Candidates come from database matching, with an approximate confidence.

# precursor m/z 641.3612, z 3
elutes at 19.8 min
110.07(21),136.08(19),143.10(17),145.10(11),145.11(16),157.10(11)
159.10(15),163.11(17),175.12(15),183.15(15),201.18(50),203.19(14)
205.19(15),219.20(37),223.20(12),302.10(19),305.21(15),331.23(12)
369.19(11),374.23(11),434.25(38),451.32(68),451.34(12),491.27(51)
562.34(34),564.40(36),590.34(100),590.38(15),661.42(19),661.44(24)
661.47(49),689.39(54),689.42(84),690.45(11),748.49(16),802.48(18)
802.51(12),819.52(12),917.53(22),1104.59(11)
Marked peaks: y1 +K(itraq8) at 451.32, y2 +L at 564.40, y3 +P at 661.47, y3^2+ at 331.23, y4 +S at 748.49, y5 +A at 819.52, b1 +(itraq8)-E at 434.25, b2 +G at 491.27, b3 +V at 590.34, b4 +V at 689.42, b5 +I at 802.48, b6 +D at 917.53, a3 at 562.34, int. DGE at 302.10, intact tag at 305.21
Ranked matches:
* (itraq8)-EGVVIDGEASPLK(itraq8) (prob. 99%)
Elemental formula: C71[13C]14H144N20[15N]2O27
Precursor error: -18.9 ppm
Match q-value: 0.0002
Taxon: Arachis hypogaea
Precursor neutral mass: 1921.062 Da
Residues the ladder does not order: G7-E8

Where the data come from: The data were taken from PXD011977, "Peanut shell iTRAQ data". Sample origin: Arachis hypogaea. Experimental condition: run type: fraction series; material: shell; extract: high-pH reversed-phase peptide fraction; itraq channels: mixed treatment conditions. Enzyme used for proteolysis: trypsin. Instrument: TripleTOF 5600.